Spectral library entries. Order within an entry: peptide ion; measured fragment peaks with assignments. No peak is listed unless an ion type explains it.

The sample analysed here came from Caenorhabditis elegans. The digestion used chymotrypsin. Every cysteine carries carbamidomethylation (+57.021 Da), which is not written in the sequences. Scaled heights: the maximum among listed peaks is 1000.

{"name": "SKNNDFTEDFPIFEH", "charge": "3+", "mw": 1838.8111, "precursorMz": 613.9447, "masses": [156.077, 183.149, 211.144, 216.135, 267.109, 285.120, 330.179, 344.119, 346.124, 358.213, 432.188, 487.256, 545.273, 559.248, 642.326, 706.319, 904.420, 1051.432], "heights": [492, 242, 257, 72, 228, 207, 81, 86, 97, 148, 521, 246, 266, 222, 1000, 163, 112, 293], "label": ["y1", "internal-PI-CO", "internal-PI", "b2", "y2-H2O", "y2", "b3", "internal-NND", "internal-TED", "internal-FPI", "y3", "internal-PIFE", "y4", "b5", "y5", "b6", "y7", "b9"]}
Confidence: 99%

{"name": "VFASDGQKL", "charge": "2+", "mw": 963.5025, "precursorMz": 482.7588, "masses": [120.081, 191.118, 219.113, 219.150, 247.145, 260.197, 301.115, 388.148, 445.278, 560.306, 629.327, 647.339, 700.365, 718.376, 865.446], "heights": [877, 141, 91, 1000, 399, 310, 151, 82, 228, 249, 79, 359, 88, 519, 124], "label": ["F immonium", "internal-FA-CO", "internal-FA", "a2", "b2", "y2", "internal-DGQ", "internal-SDGQ", "y4", "y5", "y6-H2O", "y6", "y7-H2O", "y7", "y8"]}
Confidence: 99%

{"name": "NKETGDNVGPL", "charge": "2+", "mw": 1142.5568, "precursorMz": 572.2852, "masses": [127.086, 155.082, 229.155, 243.146, 286.177, 287.099, 354.178, 372.189, 388.148, 473.237, 627.276, 645.287, 759.329, 830.400, 858.397, 897.408, 898.398, 915.420], "heights": [156, 293, 1000, 87, 314, 32, 54, 77, 30, 46, 32, 56, 149, 39, 72, 31, 70, 104], "label": ["internal-GP-CO", "internal-GP", "y2", "b2", "y3", "internal-GDN", "b3-H2O", "b3", "internal-TGDN", "b4", "b6-H2O", "b6", "b7", "a8", "b8", "b9-H2O", "b9-NH3", "b9"]}
Confidence: 99%

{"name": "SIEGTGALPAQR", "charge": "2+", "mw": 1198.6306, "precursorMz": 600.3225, "masses": [169.061, 173.129, 175.119, 187.072, 201.124, 230.114, 286.152, 297.156, 303.178, 330.167, 374.216, 454.242, 471.268, 584.353, 598.284, 655.389, 712.411, 813.459, 852.469, 870.480, 981.511, 999.523], "heights": [22, 1000, 97, 31, 271, 24, 39, 51, 24, 29, 24, 199, 815, 250, 27, 155, 550, 172, 103, 572, 150, 491], "label": ["internal-EG-H2O", "a2", "y1", "internal-EG", "b2", "internal-TGA", "y2-NH3", "internal-PAQ", "y2", "b3", "y3", "y4-NH3", "y4", "y5", "b7-H2O", "y6", "y7", "y8", "y9-H2O", "y9", "y10-H2O", "y10"]}
Confidence: 99%

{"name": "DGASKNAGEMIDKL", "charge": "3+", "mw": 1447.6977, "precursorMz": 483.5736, "masses": [145.061, 173.056, 186.088, 198.124, 216.135, 242.187, 244.093, 244.130, 260.197, 318.113, 357.214, 360.160, 372.152, 375.225, 441.210, 470.298, 488.309, 555.253, 573.264, 619.350, 644.301, 701.320, 805.413, 830.364, 990.492], "heights": [360, 906, 119, 140, 262, 110, 199, 758, 1000, 120, 237, 140, 138, 856, 155, 133, 642, 139, 285, 450, 117, 150, 186, 174, 179], "label": ["a2", "b2", "internal-NA", "internal-SK-H2O", "internal-SK", "y2-H2O", "b3", "internal-DK", "y2", "internal-GEM", "y3-H2O", "internal-MID", "internal-NAGE", "y3", "b5-H2O", "y4-H2O", "y4", "b6-H2O", "b6", "y5", "b7", "b8", "y7", "b9", "y9"]}
Confidence: 99%